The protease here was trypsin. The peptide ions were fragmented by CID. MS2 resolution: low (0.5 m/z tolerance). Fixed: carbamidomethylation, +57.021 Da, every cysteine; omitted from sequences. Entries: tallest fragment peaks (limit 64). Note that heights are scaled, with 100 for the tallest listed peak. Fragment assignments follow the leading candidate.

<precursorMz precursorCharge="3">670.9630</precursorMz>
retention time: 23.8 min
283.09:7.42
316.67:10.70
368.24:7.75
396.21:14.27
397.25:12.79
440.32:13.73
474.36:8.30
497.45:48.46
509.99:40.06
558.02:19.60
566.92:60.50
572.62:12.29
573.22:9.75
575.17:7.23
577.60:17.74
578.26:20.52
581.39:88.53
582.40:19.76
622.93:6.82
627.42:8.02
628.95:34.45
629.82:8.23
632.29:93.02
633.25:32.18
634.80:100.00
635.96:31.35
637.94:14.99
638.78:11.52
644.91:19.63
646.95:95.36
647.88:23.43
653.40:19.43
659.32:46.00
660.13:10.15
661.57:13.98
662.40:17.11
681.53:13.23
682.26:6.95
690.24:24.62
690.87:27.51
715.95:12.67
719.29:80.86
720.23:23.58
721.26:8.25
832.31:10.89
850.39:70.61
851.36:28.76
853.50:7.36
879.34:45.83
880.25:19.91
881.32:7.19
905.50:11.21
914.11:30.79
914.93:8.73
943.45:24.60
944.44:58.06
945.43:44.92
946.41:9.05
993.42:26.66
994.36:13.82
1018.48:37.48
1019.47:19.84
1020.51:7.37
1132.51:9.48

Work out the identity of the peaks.
632.29 -> y_5+ | 316.67 -> y_5++ | 719.29 -> y_6+ | 879.34 -> y_7+ | 440.32 -> y_7++ | 993.42 -> y_8+ | 497.45 -> y_8++ | 715.95 -> y_13++ | 914.11 -> y_17++ | 368.24 -> b_8++ | 850.39 -> b_9+ | 474.36 -> b_10++ | 1018.48 -> b_11+ | 509.99 -> b_11++ | 1132.51 -> b_12+ | 566.92 -> b_12++ | 646.95 -> b_13++ | 690.24 -> b_14++ | 853.50 -> b_17++ | 637.94 -> b_13-H2O++ | 681.53 -> b_14-H2O++ | 581.39 -> y_10++ or b_6+ | 633.25 -> y_5+ iso1 | 720.23 -> y_6+ iso1 | 851.36 -> b_9+ iso1 | 880.25 -> y_7+ iso1 | 994.36 -> y_8+ iso1 | 1019.47 -> b_11+ iso1

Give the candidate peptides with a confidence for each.
ALTAHSPGDPANCSPDNMR
Confidence in the match: secure

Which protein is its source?
COP-II coat subunit (CHLRE_02g091150v5, A0A2K3E191), residues 308 to 326.

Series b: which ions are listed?
b8, b9, b10, b11, b12, b13, b14 and b17.